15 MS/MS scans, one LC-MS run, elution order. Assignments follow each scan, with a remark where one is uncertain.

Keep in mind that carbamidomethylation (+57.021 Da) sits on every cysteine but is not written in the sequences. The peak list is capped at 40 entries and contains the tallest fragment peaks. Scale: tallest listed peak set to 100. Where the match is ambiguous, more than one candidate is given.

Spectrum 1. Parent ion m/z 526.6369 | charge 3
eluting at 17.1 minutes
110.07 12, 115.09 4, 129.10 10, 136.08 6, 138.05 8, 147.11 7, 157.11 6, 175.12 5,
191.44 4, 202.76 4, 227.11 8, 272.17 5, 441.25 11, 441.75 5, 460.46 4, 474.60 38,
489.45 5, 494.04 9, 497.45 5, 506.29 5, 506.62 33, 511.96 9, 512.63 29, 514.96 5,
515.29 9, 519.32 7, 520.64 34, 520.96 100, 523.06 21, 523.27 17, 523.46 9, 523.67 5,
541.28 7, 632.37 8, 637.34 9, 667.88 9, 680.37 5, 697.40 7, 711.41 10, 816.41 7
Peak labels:
175.12  y1 +R
272.17  y2 +P
697.40  y6
519.32  y9^2+ +ALR
632.37  y11^2+ +PE
667.88  y12^2+ +A
541.28  b5
441.25  b8^2+ +ALR
157.11  y1-H2O
680.37  y6-NH3
227.11  b2-NH3
523.27  b5-H2O
520.64  parent-H2O^3+
520.96  parent-NH3^3+
Best match: SRAPEALRPTARPR
Match confidence: high
Mods: none
Calculated mass: 1576.8910 Da
Intensity explained: 46%
From protein: Voltage-dependent P/Q-type calcium channel subunit alpha-1A (Cacna1a, P97445)
Organism: Mus musculus
Residues the ladder does not order: S1-R2, P4-E5, A6-R8, P9-R12

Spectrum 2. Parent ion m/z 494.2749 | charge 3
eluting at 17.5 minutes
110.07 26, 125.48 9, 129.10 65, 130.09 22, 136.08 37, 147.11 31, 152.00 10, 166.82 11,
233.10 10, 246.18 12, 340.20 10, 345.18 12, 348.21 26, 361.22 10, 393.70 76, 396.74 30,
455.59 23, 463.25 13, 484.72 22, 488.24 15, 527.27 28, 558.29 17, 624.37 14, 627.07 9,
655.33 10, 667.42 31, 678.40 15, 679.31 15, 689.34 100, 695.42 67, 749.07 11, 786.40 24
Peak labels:
147.11  y1 +K
463.25  y5
689.34  y7 +PE
345.18  y7^2+
786.40  y8 +P
393.70  y8^2+
624.37  b5
695.42  b6 +A
348.21  b6^2+
396.74  b7^2+ +P
129.10  y1-H2O
130.09  y1-NH3
678.40  b6-NH3
667.42  a6
Best match: KRPLEAPPEAGSTK
Match confidence: high
Mods: none
Calculated mass: 1479.8045 Da
Intensity explained: 65%
Residues the ladder does not order: K1-E5, P8-E9, A10-T13

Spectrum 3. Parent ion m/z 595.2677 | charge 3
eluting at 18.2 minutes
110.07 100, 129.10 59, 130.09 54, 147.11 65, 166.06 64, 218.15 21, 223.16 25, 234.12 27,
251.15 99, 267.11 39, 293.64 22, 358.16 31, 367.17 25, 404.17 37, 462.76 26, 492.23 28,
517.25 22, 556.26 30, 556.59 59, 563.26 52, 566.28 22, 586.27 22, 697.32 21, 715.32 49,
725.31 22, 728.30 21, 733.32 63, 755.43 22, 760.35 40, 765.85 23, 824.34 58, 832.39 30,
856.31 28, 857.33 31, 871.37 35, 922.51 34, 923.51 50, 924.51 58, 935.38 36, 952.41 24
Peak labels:
147.11  y1 +K
492.23  y4 +SEE
563.26  y5 +A
824.34  y7 +NM(+15.99)
952.41  y8 +Q
267.11  b2 +EH
404.17  b3 +H
517.25  b4 +L
733.32  b6 +SE
367.17  b6^2+
832.39  b7 +V
129.10  y1-H2O
130.09  y1-NH3
760.35  y7-CH4SO
935.38  y8-NH3
586.27  b5-H2O
293.64  b5-H2O^2+
715.32  b6-H2O
358.16  b6-H2O^2+
223.16  int(HL-CO)
251.15  int(HL)
110.07  Imm-H
Best match: EHHLSEVQNM(+15.99)ASEEK
Match confidence: very high
Mods: oxidation on M10
Calculated mass: 1782.7843 Da
Intensity explained: 62%
Residues the ladder does not order: E1-H2, S5-E6, N9-M10, S12-E14

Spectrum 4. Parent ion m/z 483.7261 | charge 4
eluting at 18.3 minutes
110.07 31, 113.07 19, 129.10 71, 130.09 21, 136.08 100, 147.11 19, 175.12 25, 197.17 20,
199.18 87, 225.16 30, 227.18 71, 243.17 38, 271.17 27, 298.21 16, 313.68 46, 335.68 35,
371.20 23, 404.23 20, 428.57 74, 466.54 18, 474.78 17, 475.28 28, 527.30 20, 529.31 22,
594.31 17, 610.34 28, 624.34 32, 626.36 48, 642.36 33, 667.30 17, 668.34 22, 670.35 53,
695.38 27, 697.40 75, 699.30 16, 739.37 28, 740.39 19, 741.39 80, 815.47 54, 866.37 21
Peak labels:
175.12  y1 +R
610.34  y6
741.39  y7 +M
371.20  y7^2+
699.30  y13^2+
466.54  y13^3+
110.07  Imm-H
136.08  Imm-Y
Best match: SGVYKHEAGDM(+15.99)MGGHAIR
Match confidence: low

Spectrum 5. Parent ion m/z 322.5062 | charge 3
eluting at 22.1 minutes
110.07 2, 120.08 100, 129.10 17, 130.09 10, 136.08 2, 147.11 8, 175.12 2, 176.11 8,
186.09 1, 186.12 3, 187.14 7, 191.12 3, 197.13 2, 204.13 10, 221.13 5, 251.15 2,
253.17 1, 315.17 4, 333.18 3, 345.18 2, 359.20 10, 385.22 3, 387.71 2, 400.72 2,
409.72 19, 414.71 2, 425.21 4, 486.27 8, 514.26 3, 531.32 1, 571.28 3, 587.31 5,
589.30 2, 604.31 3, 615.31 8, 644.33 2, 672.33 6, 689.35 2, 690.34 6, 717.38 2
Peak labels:
147.11  y1 +K
204.13  y2 +G
333.18  y3 +E
604.31  y5 +RD
717.38  y6 +L
359.20  y6^2+
409.72  y7^2+ +T
129.10  y1-H2O
130.09  y1-NH3
186.12  y2-H2O
315.17  y3-H2O
400.72  y7-H2O^2+
221.13  a2
385.22  int(LRD)
486.27  int(TLRD)
514.26  int(LRDE)
120.08  Imm-F
Best match: FTLRDEGK
Match confidence: very high
Mods: none
Calculated mass: 964.4978 Da
Intensity explained: 73%
Residues the ladder does not order: R4-D5

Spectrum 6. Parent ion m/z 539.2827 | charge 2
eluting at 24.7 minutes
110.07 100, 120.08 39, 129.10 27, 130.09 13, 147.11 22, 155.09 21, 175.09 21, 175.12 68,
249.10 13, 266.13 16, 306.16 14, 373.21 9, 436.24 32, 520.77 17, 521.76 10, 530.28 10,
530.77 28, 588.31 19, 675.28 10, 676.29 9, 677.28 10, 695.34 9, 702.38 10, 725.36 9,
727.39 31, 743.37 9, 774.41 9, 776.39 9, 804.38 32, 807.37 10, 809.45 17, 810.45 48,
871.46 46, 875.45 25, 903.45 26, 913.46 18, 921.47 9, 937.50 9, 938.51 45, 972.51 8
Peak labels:
175.12  y1 +R
588.31  y5
804.38  b6
903.45  b7 +V
727.39  y6-NH3
913.46  y7-NH3
306.16  a2
875.45  a7
530.28  parent-H2O^2+
530.77  parent-NH3^2+
120.08  Imm-F
Best match: FWRENAVR
Match confidence: high
Mods: none
Calculated mass: 1076.5516 Da
Intensity explained: 35%
Residues the ladder does not order: F1-R3, E4-A6

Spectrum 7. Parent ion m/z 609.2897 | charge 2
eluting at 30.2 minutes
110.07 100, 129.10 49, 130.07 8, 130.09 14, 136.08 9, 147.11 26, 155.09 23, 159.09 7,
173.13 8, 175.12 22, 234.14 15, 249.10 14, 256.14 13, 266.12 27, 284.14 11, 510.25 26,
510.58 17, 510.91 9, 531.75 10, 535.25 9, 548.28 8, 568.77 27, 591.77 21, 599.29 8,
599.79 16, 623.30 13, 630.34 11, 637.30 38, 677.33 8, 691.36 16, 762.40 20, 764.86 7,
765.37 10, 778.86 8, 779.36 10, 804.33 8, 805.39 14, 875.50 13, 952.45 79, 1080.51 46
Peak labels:
175.12  y1 +R
548.28  y4 +LME
677.33  y5 +E
805.39  y6 +Q
952.45  y7 +F
1080.51  y8 +Q
266.12  b2 +HQ
531.75  y8-H2O^2+
249.10  b2-NH3
110.07  Imm-H
Best match: HQFQELMER
Match confidence: very high
Mods: none
Calculated mass: 1216.5659 Da
Intensity explained: 41%
Residues the ladder does not order: L6-E8

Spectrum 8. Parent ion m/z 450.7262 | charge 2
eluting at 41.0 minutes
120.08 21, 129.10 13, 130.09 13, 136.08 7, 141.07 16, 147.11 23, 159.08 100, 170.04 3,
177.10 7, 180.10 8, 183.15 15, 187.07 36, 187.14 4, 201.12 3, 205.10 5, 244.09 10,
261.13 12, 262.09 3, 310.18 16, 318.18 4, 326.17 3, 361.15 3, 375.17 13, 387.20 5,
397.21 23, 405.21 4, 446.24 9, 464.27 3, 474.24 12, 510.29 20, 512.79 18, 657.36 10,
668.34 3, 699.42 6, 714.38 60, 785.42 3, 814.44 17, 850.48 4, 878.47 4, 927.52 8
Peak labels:
147.11  y1 +K
310.18  y2 +Y
397.21  y3 +S
510.29  y4 +L
657.36  y5 +F
714.38  y6 +G
785.42  y7 +A
187.07  b2 +DA
244.09  b3 +G
129.10  y1-H2O
130.09  y1-NH3
159.08  a2
177.10  int(GF-CO)
201.12  int(LS)
205.10  int(GF)
318.18  int(GFL)
405.21  int(GFLS)
120.08  Imm-F
136.08  Imm-Y
Best match: DAGFLSYK
Match confidence: very high
Mods: none
Calculated mass: 899.4389 Da
Intensity explained: 69%
Residues the ladder does not order: none

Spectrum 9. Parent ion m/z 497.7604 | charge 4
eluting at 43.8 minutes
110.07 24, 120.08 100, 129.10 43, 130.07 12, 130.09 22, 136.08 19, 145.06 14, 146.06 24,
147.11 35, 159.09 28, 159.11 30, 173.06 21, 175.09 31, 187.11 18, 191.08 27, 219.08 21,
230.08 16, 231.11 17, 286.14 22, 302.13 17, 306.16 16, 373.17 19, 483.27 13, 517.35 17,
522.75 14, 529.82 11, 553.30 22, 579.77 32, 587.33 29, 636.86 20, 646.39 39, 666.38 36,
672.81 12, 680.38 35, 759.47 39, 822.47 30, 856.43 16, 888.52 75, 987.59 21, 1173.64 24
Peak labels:
147.11  y1 +K
129.10  y1-H2O
130.09  y1-NH3
553.30  y10-NH3^2+
110.07  Imm-H
120.08  Imm-F
Best match: QFLM(+15.99)SDKPLHLEASLDK
Match confidence: low
Likely interfering peptide: MSVDAVEIETLRK/3 at m/z 497.60, with b2 219.08, y4 517.35, y5 646.39, y6 759.47, y7 888.52, y10 1173.64

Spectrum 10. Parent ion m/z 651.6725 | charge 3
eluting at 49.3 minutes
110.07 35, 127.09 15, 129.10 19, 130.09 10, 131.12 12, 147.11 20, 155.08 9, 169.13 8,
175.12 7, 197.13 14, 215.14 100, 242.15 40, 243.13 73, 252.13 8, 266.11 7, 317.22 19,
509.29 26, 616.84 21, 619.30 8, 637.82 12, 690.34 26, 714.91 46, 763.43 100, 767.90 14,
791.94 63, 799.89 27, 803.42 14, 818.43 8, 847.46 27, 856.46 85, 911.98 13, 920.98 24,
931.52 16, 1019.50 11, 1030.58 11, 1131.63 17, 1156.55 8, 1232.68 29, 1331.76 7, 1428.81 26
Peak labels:
175.12  y1 +R
1019.50  y9
1156.55  y10 +H
799.89  y14^2+
242.15  b2 +IQ
767.90  y14-CH4SO^2+
110.07  Imm-H
Best match: IQLPVVM(+15.99)HTEAEDVSLR
Match confidence: high
Mods: oxidation on M7
Calculated mass: 1952.0037 Da
Intensity explained: 14%
Residues the ladder does not order: I1-Q2, P4-M7, T9-L16
Likely interfering peptide: LEEGPPVTTVLTREDGLK/3 at m/z 652.02, with y1 147.11, b2 243.13, y3 317.22, y7 818.43, y8 931.52, y9 1030.58, y10 1131.63, y11 1232.68, y12 1331.76, y13 1428.81

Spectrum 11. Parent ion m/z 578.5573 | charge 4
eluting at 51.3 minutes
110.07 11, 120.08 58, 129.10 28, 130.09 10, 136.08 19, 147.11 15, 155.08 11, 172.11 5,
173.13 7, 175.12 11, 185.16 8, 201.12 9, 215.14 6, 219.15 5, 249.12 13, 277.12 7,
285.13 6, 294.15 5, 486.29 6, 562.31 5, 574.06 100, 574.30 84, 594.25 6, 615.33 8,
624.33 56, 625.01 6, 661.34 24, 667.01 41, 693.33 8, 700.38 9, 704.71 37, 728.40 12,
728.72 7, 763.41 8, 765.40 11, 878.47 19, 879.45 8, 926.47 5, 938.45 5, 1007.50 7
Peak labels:
175.12  y1 +R
486.29  y8^2+
615.33  y10^2+ +EE
700.38  y12^2+ +GL
562.31  y14^3+ +RE
624.33  y16^3+ +GE
667.01  y17^3+ +Q
704.71  y18^3+ +L
765.40  b7-H2O
172.11  a2
574.06  parent-H2O^4+
574.30  parent-NH3^4+
215.14  int(TL)
Best match: QALQGEREGLEETLRNLQAR
Match confidence: high
Mods: none
Calculated mass: 2310.2040 Da
Intensity explained: 53%
Residues the ladder does not order: Q1-A2, G5-E6, R7-E8, G9-L10, T13-A19

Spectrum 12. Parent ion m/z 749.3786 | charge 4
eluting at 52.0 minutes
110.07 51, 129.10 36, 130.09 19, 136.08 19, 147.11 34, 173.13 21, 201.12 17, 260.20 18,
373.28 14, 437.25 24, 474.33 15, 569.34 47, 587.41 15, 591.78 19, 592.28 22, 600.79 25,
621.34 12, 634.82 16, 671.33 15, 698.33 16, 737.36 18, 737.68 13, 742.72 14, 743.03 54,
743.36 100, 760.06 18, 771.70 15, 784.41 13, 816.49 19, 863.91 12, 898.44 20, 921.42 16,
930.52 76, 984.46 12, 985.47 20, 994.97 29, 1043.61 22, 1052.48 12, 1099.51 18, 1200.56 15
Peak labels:
569.34  y5
771.70  b22^3+
110.07  Imm-H
136.08  Imm-Y
Best match: (-17.03)-QAILGDHPSSFRHDGYGSHGPLLPLPSR
Match confidence: low

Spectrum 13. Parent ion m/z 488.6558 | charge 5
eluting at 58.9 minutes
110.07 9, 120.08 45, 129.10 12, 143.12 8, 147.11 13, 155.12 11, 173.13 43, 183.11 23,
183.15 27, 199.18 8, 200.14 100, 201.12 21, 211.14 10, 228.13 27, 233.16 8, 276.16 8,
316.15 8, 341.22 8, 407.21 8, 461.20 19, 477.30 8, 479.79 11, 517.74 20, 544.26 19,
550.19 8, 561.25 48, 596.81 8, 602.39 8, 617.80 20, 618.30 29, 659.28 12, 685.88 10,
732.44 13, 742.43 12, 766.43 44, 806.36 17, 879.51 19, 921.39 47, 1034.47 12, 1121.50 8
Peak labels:
147.11  y1 +K
477.30  y4 +TTK
685.88  y13^2+
742.43  y14^2+ +L
129.10  y1-H2O
550.19  b5-H2O
110.07  Imm-H
120.08  Imm-F
Best match: EGHEDVAAFLLDHGASLSITTKK
Match confidence: low
Likely interfering peptide: NLLSIDFDHMTR/3 at m/z 487.91, with b2 228.13, y2 276.16, b3 341.22, y3 407.21, y6 806.36, y7 921.39, y8 1034.47, y9 1121.50

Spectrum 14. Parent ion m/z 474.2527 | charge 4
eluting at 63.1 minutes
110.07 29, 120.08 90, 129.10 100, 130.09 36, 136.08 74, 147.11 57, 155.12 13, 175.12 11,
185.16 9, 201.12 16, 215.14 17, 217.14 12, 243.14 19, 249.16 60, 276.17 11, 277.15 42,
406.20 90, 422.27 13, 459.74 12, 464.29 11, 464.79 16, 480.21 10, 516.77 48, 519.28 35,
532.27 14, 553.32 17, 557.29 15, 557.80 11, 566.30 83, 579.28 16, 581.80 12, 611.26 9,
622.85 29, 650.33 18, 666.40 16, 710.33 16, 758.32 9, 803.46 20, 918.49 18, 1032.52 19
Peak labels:
147.11  y1 +K
422.27  y3 +FK
553.32  y4 +M
666.40  y5 +L
803.46  y6 +H
918.49  y7 +D
459.74  y7^2+
1032.52  y8 +N
516.77  y8^2+
566.30  y9^2+ +V
622.85  y10^2+ +I
277.15  b2 +YI
406.20  b3 +E
519.28  b4 +L
650.33  b5 +M
129.10  y1-H2O
130.09  y1-NH3
557.29  y9-H2O^2+
249.16  a2
215.14  int(IE-CO)
243.14  int(IE)
276.17  int(FK)
110.07  Imm-H
120.08  Imm-F
136.08  Imm-Y
Best match: YIELMIVNDHLMFKK
Match confidence: very high
Mods: none
Calculated mass: 1892.9892 Da
Intensity explained: 84%
Residues the ladder does not order: Y1-I2, F13-K14

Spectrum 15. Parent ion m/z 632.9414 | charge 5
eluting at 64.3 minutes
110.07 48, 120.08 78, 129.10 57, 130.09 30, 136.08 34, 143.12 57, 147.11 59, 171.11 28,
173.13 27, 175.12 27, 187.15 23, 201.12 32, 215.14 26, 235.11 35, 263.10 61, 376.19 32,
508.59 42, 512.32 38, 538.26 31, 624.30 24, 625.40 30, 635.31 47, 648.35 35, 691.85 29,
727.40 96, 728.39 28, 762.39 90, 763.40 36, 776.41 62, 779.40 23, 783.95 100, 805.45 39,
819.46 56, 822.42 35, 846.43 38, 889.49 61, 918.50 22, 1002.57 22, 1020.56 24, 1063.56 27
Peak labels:
147.11  y1 +K
187.15  y3^2+ +LI
918.50  y8
762.39  y13^2+
508.59  y13^3+
779.40  y20^3+
822.42  y21^3+ +E
512.32  b4
625.40  b5 +L
727.40  b12^2+
783.95  b13^2+ +L
819.46  b14^2+ +A
129.10  y1-H2O
130.09  y1-NH3
173.13  int(LS-CO)
201.12  int(LS)
215.14  int(TI)
110.07  Imm-H
Best match: IREILAETIREELAPDQQHLSTEDLIK
Match confidence: high
Mods: none
Calculated mass: 3159.6776 Da
Intensity explained: 49%
Residues the ladder does not order: I1-I4, T8-E12, P15-H19, L20-D24
Likely interfering peptide: DFLLQQTMLR/2 at m/z 632.84, with y1 175.12, b2 263.10, b3 376.19, y5 648.35, y6 776.41, b7 846.43, y7 889.49, y8 1002.57

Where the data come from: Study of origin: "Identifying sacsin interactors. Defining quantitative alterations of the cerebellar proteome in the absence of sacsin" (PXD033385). Species in the dataset: Homo sapiens and Mus musculus. The proteins underwent trypsin digestion. Tandem mass spectra were obtained by HCD.